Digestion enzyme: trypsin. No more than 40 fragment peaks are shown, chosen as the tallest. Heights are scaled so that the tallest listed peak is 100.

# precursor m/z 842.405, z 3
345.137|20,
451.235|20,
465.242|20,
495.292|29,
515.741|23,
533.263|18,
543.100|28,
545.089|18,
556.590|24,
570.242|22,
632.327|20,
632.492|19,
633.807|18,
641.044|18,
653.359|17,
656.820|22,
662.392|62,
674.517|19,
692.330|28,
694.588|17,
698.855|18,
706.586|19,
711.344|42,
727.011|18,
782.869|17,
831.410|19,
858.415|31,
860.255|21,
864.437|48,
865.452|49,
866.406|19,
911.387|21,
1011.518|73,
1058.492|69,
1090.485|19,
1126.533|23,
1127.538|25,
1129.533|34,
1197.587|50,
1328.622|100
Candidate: VREYYFAEAQAADFSDPAFISK 90%
PTMs: none
Molecular formula: C117H165N27O36
Intensity explained: 49%
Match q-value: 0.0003
Peak identities: y6 (662.39), y8 +SD (864.44), y9 +F (1011.52), y10 +D (1126.53), y11 +A (1197.59), y13 2+ +QA (698.86), b5 (711.34), b6 +F (858.42), b8 +AE (1058.49), b9 +A (1129.53), b11 +QA (1328.62), y10 iso1 (1127.54)